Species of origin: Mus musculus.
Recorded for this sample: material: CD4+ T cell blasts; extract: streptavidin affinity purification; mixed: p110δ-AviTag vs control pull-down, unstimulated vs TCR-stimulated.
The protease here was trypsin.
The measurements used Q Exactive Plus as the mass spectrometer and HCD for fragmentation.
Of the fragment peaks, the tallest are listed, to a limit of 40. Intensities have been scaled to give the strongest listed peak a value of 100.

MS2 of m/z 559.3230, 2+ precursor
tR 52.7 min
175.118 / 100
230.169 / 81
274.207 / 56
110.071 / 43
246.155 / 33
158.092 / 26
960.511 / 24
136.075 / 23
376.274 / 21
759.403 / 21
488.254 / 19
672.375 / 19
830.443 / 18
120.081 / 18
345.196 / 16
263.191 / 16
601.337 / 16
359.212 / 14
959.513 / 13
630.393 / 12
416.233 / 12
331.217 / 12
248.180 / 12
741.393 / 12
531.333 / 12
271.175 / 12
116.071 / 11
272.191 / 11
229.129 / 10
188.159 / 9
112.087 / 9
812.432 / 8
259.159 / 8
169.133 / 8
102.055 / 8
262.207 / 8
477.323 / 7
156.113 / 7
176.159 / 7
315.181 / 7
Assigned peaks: 175.118 -> y_1 | 230.169 -> whole tag | 158.092 -> y_1-NH3 | 759.403 -> b_5 | 488.254 -> b_2 | 672.375 -> b_4 | 830.443 -> b_6 | 601.337 -> b_3 | 359.212 -> b_1 | 630.393 -> y_6 | 331.217 -> a_1 | 741.393 -> b_5-H2O | 271.175 -> y_2-NH3 | 112.087 -> Imm-R-NH3 | 812.432 -> b_6-H2O | 259.159 -> y_5++ | 102.055 -> Imm-E
Suggested sequence: [TMT6plex]-EELASALR, probability 99%
PTMs: a TMT 6/10/11-plex tag on the N-terminus
Chemical formula: C45[13C]4H85N12[15N]O16
Precursor mass error: -2.4 ppm
Backbone bonds with an ion: 7 of 7
Protein match: E3 ubiquitin-protein ligase RNF31 (Rnf31, Q924T7)
Location: 14-21